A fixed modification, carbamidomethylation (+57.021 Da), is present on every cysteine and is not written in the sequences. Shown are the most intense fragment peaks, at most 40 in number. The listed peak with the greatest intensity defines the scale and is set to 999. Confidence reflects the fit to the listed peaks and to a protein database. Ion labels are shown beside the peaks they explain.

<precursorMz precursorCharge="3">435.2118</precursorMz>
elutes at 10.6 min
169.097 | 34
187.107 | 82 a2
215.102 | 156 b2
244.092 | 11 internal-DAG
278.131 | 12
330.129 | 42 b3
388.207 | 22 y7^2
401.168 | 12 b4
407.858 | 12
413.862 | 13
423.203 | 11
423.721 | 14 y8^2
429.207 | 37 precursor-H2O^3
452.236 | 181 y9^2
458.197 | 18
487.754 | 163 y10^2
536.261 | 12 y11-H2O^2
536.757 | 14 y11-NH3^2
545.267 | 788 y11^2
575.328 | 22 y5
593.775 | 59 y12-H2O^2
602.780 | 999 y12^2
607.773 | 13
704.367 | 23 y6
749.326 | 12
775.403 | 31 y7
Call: VDDAGAAESQRGK [near certain, 99%]
Molecular formula: C51H86N18O22; Mass error: -2.2 ppm; Share of listed intensity explained: 96%; Observed mass: 1302.614 Da

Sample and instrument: Recorded for this sample: run type: standard. Fragmentation = HCD. Source: synthetic peptides.